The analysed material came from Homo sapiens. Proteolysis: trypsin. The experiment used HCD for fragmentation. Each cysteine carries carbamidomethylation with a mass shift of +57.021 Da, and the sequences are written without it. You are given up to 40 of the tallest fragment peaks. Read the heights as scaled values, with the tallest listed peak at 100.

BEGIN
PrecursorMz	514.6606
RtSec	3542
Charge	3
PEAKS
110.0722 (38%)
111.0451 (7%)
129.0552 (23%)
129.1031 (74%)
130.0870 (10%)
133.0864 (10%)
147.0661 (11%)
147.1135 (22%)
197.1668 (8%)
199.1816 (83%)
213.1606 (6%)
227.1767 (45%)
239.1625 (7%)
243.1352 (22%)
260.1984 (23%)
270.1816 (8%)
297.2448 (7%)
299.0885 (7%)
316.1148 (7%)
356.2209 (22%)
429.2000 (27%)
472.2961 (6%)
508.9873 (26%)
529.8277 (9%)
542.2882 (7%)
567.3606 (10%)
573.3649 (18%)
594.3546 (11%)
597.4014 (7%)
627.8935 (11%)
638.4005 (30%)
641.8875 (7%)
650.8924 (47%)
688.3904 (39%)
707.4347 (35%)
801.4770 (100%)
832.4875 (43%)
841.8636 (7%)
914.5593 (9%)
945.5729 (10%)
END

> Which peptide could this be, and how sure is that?
KLLELIGHAVAHLK
How sure: 99%
Not ruled out: nothing close

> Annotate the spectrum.
imm(H) (110.0722) | y(1)-H2O (129.1031) | y(1)-NH3 (130.0870) | y(1) (147.1135) | y(2) (260.1984) | LLE internal (356.2209) | precursor-NH3+++ (508.9873) | y(10)++ (529.8277) | y(5) (567.3606) | b(11)++ (573.3649) | y(11)++ (594.3546) | b(5) (597.4014) | y(6) (638.4005) | b(12)++ (641.8875) | y(12)++ (650.8924) | y(13)++ (707.4347) | y(8) (832.4875) | y(9) (945.5729)